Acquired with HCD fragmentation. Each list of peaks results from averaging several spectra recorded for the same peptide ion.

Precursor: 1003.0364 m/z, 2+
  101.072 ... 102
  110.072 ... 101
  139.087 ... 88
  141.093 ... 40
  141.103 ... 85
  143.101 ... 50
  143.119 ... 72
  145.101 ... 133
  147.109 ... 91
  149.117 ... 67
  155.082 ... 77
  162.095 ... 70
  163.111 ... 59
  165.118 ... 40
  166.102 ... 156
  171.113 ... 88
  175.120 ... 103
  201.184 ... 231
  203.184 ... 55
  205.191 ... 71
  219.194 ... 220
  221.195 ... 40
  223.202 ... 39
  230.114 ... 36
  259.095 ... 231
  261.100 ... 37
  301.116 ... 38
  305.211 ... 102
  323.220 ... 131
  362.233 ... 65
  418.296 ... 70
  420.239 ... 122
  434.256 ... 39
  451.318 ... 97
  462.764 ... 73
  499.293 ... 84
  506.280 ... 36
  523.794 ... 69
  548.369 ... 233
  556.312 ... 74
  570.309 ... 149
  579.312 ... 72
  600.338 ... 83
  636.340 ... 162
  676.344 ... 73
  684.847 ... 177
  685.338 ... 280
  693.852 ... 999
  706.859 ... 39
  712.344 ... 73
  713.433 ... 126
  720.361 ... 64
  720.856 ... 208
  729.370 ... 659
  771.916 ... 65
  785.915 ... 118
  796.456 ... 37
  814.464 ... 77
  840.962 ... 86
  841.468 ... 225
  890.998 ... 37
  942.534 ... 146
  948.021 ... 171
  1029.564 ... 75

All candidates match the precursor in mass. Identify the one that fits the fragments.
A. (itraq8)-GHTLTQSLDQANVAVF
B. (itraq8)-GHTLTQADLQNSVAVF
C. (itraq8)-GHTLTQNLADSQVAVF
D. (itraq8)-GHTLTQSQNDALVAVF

Answer: D

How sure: 99%
Ions assigned:
362.233 → b1+
499.293 → b2+
600.338 → b3+
713.433 → b4+
814.464 → b5+
942.534 → b6+
1029.564 → b7+
579.312 → b8++
636.340 → b9++
693.852 → b10++
729.370 → b11++
785.915 → b12++
796.456 → b5-H2O+
570.309 → b8-H2O++
684.847 → b10-H2O++
685.338 → b10-NH3++
720.361 → b11-H2O++
720.856 → b11-NH3++
143.119 → internal-VA-CO
171.113 → internal-VA
230.114 → internal-TQ
301.116 → internal-NDA
101.072 → imm Q
110.072 → imm H
305.211 → intact tag